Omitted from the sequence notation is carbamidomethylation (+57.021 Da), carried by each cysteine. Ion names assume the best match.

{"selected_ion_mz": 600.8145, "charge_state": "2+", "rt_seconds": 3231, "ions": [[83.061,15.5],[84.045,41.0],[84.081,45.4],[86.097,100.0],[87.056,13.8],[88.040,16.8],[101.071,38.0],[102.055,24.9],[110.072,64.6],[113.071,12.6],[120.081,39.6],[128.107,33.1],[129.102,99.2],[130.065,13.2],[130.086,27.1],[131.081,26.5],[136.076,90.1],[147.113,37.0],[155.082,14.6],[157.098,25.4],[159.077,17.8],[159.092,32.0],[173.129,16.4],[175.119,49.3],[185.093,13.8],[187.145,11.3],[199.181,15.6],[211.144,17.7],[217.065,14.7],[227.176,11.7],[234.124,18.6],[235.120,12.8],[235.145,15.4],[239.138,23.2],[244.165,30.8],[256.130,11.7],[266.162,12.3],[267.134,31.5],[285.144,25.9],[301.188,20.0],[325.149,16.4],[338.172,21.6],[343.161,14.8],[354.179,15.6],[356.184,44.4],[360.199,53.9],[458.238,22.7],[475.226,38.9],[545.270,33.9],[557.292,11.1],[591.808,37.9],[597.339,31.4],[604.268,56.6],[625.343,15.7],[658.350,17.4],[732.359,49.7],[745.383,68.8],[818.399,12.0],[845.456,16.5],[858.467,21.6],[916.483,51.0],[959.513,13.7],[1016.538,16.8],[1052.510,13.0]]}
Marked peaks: 84.05 (Imm-E-H2O); 86.10 (Imm-L/I); 102.06 (Imm-E); 157.10 (a2); 175.12 (y1); 185.09 (b2); 256.13 (int PGT); 325.15 (b4-H2O); 343.16 (b4); 458.24 (y4); 545.27 (y5); 557.29 (y11^2); 591.81 (prec-H2O^2); 658.35 (y6); 745.38 (y7); 858.47 (y8); 959.51 (y9); 1016.54 (y10)
Possible identities:
#1 SPGTLSLSPGER	0.99
Formula: C50H85N15O19 | Theoretical neutral mass: 1199.6146 Da | Precursor mass error: -0.1 ppm | Share of listed intensity explained: 29% | Backbone bonds with an ion: 9 of 11 | Source protein: Immunoglobulin kappa variable 3-20 (IGKV3-20, P01619) | Observed mass: 1199.614 Da | Termini: one end was not made by the enzyme | Order taken from the database: P9-E11

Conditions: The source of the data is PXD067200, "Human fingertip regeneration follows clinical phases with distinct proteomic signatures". This one is from Homo sapiens. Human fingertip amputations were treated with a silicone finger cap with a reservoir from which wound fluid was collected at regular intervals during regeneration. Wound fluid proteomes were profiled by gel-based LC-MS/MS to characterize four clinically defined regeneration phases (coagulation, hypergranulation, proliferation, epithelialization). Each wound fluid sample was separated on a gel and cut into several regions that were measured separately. Sample details: material: wound fluid; clinical group: fingertip amputation wound; treatment: silicone finger cap. Digest: trypsin. Spectra from Q Exactive HF.